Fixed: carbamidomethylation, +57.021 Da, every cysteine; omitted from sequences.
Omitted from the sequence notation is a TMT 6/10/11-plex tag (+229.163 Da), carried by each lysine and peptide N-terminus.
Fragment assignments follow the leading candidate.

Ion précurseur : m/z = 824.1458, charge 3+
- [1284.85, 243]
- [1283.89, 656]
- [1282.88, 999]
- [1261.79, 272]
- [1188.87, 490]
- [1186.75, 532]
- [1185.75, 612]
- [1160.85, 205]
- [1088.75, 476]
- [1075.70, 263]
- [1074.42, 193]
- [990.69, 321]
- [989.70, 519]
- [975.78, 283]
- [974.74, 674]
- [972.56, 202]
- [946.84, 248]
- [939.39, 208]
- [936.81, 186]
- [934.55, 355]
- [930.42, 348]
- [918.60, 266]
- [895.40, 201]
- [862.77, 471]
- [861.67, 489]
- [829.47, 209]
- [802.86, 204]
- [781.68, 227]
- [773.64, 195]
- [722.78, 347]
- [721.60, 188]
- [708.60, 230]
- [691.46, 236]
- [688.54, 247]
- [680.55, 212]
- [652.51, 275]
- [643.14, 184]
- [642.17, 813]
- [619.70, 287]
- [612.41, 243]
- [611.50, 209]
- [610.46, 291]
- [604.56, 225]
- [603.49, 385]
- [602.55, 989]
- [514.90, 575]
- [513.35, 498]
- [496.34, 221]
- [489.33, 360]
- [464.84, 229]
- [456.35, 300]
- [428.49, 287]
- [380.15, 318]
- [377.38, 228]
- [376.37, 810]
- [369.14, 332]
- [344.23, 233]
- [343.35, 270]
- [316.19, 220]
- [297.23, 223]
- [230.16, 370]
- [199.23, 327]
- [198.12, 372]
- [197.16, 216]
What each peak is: 688.54 [y6], 918.60 [y8 +TE], 989.70 [y9 +A], 1088.75 [y10 +V], 1185.75 [y11 +P], 1282.88 [y12 +P], 642.17 [y12 2+], 343.35 [b1 +L], 456.35 [b2 +L], 513.35 [b3 +G], 610.46 [b4 +P], 861.67 [b7 +PPG], 974.74 [b8 +L], 1188.87 [b10 +LT], 972.56 [y9-NH3], 428.49 [a2], 1160.85 [a10], 975.78 [b8 isotope], 990.69 [y9 isotope], 1186.75 [y11 isotope], 1283.89 [y12 isotope]
Peptide matches:
  LLGPPPGLLTPPVATELSQNAR [0.99]
Molecular formula: C109[13C]4H189N28[15N]O32
Calculated monoisotopic mass: 2469.4158 Da
Precursor mass error: -0.1 ppm
Intensity explained: 42%
Cleavages seen: 12 of 21
Protein match: Cell cycle and apoptosis regulator protein 2 (CCAR2, Q8N163)
Specificity: one end was not made by the enzyme
Stretches of unproven order: P5-G7, L9-T10, T15-E16, L17-R22

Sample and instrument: Sample organism: Homo sapiens. The protease here was trypsin. For these measurements the instrument was Orbitrap Fusion and fragmentation was done by HCD. Fragments were measured at unit resolution, so match them within 0.5 m/z.